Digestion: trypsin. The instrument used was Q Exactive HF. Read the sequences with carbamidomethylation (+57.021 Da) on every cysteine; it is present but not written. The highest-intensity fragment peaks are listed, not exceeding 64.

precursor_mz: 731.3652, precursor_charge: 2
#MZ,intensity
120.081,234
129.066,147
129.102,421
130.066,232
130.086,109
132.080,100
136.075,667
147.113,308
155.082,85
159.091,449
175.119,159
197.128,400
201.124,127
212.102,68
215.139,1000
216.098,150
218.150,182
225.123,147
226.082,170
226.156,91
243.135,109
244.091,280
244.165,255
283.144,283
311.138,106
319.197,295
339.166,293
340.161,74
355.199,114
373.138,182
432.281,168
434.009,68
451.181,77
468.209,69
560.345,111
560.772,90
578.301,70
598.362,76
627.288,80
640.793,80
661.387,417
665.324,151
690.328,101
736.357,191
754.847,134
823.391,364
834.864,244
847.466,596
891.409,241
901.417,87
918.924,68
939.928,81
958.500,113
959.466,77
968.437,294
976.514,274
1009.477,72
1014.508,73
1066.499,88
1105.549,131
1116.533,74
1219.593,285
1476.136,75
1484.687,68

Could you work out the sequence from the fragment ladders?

Precursor m/z 731.3652, charge 2+, neutral mass 1460.716 Da.

Here is the y series, read from the C-terminus and starting from water plus a proton (19.018):
y1 147.113: +128.095 = K
y2 218.150: +71.037 = A
y3 319.197: +101.047 = T
y4 432.281: +113.084 = L/I
y5 560.345: +128.064 = Q
y6 661.387: +101.042 = T
y7 847.466: +186.079 = W
y8 976.514: +129.048 = E
y9 1105.549: +129.035 = E
y10 1219.593: +114.044 = N
Remainder from the last y ion to MH+: 242.13 = a gap consistent with E + L/I, or K + N

So far the sequence reads [gap 242.13]NEEWTQLTAK, with masses in place of the unread parts. Leu and Ile weigh the same, so both are written L.

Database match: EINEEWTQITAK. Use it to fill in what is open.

242.13: EI, 242.127 by calculation
The whole peptide comes to 1460.715 Da, against 1460.716 measured.

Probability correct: 99%
Ions assigned:
147.113	y1
218.150	y2
319.197	y3
432.281	y4
560.345	y5
661.387	y6
847.466	y7
976.514	y8
1105.549	y9
1219.593	y10
243.135	b2
129.102	y1-H2O
130.086	y1-NH3
201.124	y2-NH3
958.500	y8-H2O
225.123	b2-H2O
339.166	b3-H2O
468.209	b4-H2O
215.139	a2
216.098	internal NE-CO
226.082	internal NE-H2O
244.091	internal NE
373.138	internal NEE
159.091	immonium W